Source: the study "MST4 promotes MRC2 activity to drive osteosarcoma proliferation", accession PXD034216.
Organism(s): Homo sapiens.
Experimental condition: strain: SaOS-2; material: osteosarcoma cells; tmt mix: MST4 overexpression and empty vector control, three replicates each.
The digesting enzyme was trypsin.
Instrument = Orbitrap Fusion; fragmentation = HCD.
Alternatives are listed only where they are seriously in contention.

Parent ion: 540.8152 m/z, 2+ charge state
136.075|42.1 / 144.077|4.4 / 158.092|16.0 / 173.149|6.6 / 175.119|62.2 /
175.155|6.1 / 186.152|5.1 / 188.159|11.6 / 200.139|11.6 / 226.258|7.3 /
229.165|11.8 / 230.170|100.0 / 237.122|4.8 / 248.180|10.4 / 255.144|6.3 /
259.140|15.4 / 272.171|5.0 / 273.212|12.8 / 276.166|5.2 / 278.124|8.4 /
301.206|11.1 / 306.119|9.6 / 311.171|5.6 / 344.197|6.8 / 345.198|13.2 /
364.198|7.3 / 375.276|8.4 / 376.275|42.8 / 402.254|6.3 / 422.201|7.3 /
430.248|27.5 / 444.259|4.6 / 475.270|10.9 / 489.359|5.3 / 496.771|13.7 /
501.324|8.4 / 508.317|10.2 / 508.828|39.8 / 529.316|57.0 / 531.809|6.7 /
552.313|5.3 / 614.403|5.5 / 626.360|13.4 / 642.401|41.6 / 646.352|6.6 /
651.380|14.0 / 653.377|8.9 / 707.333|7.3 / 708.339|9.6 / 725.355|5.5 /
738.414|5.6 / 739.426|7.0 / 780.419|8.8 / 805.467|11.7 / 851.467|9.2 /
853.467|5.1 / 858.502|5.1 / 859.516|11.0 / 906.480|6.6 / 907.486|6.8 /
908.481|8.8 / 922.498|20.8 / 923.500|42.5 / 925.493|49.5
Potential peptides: {"(+229.16)-AQ(+0.98)VIYTR": "99%"}
Mods: a TMT 6/10/11-plex tag on the N-terminus and deamidation on Q2
Formula: C46[13C]4H82N11[15N]O14
Intensity explained: 48%
Cleavages seen: 6 of 6
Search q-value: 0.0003
Neutral mass: 1079.616 Da
Annotation: 136.075 imm(Y) | 158.092 y1-NH3 | 175.119 y1 | 230.170 whole tag | 259.140 y2-NH3 | 273.212 a1 | 276.166 y2 | 301.206 b1 | 402.254 a2 | 422.201 y3-NH3 | 430.248 b2 | 501.324 a3 | 529.316 b3 | 531.809 precursor-H2O²⁺ | 552.313 y4 | 614.403 a4 | 642.401 b4 | 651.380 y5 | 780.419 y6 | 805.467 b5